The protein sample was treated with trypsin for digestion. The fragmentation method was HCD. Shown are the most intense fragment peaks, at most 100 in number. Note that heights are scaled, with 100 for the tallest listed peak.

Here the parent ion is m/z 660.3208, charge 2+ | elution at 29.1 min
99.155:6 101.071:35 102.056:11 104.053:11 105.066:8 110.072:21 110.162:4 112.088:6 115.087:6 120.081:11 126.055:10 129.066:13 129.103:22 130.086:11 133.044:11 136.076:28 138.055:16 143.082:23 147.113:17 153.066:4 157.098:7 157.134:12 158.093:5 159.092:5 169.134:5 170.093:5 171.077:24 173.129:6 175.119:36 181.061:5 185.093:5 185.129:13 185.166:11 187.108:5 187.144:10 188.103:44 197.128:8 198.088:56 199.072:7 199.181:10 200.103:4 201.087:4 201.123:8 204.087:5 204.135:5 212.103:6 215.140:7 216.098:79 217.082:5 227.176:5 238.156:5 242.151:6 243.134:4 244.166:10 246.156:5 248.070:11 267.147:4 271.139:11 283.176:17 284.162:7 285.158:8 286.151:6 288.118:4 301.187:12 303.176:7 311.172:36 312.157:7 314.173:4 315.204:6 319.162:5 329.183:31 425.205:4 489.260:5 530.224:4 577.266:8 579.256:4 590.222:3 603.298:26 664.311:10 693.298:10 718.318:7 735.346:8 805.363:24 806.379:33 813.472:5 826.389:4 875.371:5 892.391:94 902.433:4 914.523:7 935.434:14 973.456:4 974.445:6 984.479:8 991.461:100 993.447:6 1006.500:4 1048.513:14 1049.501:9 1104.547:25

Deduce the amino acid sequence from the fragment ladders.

For precursor m/z 660.3208 and charge 2+: neutral mass 1318.627 Da.

y ladder, starting at 19.018 for water plus a proton, read from the C-terminus:
y1 175.119: +156.101 = R
y2 303.176: +128.057 = Q
y3 489.260: +186.084 = W
y4 603.298: +114.038 = N
y6 805.363: +202.065 = tentatively A + M, or D + S, order unknown
y7 892.391: +87.028 = S
y8 991.461: +99.070 = V
y9 1104.547: +113.086 = L/I
Subtracting the last y ion from MH+: 215.09 = tentatively N + T, or Q + S, order unknown

The b series goes from the N-terminus, and its starting value is a proton (1.007):
b2 216.098: +215.091 = tentatively N + T, or Q + S, order unknown
b3 329.183: +113.085 = L/I

Sequence with mass gaps: <gap 215.091>LVS<gap 202.065>NWQR. Any L could be I.

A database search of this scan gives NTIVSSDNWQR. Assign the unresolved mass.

215.091 Da is NT, whose residues add up to 215.091.
202.065 Da is SD, whose residues add up to 202.059.
Its calculated mass is 1318.627 Da, and the precursor gives 1318.627.

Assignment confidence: 99%
Peak labels: 101.071 Imm-Q, 112.088 Imm-R-NH3, 158.093 y(1)-NH3, 159.092 Imm-W, 175.119 y(1), 187.108 VS internal, 187.144 TI-CO internal, 188.103 a(2), 197.128 TI-H2O internal, 198.088 b(2)-H2O, 199.072 b(2)-NH3, 215.140 TI internal, 216.098 b(2), 286.151 y(2)-NH3, 301.187 a(3), 303.176 y(2), 311.172 b(3)-H2O, 312.157 b(3)-NH3, 329.183 b(3), 489.260 y(3), 603.298 y(4), 805.363 y(6), 875.371 y(7)-NH3, 892.391 y(7), 973.456 y(8)-H2O, 991.461 y(8), 1104.547 y(9)